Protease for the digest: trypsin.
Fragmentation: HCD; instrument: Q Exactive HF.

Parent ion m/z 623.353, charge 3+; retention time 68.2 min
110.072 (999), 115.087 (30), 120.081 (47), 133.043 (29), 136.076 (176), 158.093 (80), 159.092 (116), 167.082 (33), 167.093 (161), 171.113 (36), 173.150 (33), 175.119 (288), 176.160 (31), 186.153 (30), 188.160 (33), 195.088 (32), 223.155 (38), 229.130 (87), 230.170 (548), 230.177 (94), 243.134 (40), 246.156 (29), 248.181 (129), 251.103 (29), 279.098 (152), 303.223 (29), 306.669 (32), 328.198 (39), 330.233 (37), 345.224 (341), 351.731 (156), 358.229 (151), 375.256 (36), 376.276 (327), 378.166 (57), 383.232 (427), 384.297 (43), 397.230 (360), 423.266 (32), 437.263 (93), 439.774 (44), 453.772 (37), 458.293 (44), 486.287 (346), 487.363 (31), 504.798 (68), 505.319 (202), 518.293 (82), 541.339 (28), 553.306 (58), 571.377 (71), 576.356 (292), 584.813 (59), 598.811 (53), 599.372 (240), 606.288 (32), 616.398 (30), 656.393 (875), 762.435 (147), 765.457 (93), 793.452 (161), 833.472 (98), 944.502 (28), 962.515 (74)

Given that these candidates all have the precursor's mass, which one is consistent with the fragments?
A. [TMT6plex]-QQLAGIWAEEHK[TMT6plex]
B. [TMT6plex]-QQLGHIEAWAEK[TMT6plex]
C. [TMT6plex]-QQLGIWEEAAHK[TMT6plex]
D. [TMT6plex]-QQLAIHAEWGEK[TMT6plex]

Result: B, [TMT6plex]-QQLGHIEAWAEK[TMT6plex]. Series b and y, matched ions: 4 for A, 14 for B, 5 for C and 5 for D.

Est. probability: 99%
Peak labels: 376.28 = y1 | 505.32 = y2 | 576.36 = y3 | 762.44 = y4 | 833.47 = y5 | 962.52 = y6 | 358.23 = b1 | 486.29 = b2 | 599.37 = b3 | 656.39 = b4 | 793.45 = b5 | 397.23 = b5++ | 453.77 = b6++ | 518.29 = b7++ | 944.50 = y6-H2O | 330.23 = a1 | 458.29 = a2 | 571.38 = a3 | 765.46 = a5 | 167.09 = int(GH-CO) | 171.11 = int(LG) | 195.09 = int(GH) | 243.13 = int(IE) | 110.07 = Imm-H | 159.09 = Imm-W | 230.17 = intact tag